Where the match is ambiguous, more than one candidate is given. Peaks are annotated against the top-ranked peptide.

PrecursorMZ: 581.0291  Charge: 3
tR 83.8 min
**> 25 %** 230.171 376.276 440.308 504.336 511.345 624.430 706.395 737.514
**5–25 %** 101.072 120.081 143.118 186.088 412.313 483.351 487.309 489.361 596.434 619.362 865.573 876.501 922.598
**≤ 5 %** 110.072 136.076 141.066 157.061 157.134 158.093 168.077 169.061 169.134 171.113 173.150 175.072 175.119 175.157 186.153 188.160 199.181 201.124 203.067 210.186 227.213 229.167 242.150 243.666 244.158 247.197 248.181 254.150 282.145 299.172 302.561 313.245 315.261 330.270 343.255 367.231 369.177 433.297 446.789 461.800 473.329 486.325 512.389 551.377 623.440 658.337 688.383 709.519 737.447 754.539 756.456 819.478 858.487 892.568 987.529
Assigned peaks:
511.345 → b3
624.430 → b4
230.171 → tag ion
376.276 → y1
504.336 → y2
706.395 → y4
440.308 → b2
737.514 → b5
487.309 → y2-NH3
619.362 → y3
101.072 → imm Q
596.434 → a4
922.598 → b7
412.313 → a2
876.501 → y6
483.351 → a3
865.573 → b6
143.118 → internal GL-CO
186.088 → internal QG
242.150 → internal LQ
158.093 → internal QG-CO
244.158 → y2-NH3++
486.325 → y2-H2O
299.172 → internal LQG
171.113 → internal GL
688.383 → y4-H2O
709.519 → a5
203.067 → internal SD
819.478 → y5
201.124 → internal LS
175.072 → internal SD-CO
858.487 → y6-H2O
987.529 → y7-NH3
Candidate: [TMT6plex]-PIAILQGLSDQK[TMT6plex]
Est. probability: 0.99
Modified residues: a TMT 6/10/11-plex tag on the N-terminus and a TMT 6/10/11-plex tag on K12; Calculated mass: 1740.0551 Da; Error: +5.9 ppm; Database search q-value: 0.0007; Organism: Mus musculus; Precursor neutral mass: 1740.065 Da; Residues whose order the peaks leave open: P1-I2

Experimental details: The sample is from Mus musculus. Experimental condition: material: skeletal muscle. Proteins were subjected to digestion with trypsin. Acquisition instrument: Q Exactive HF.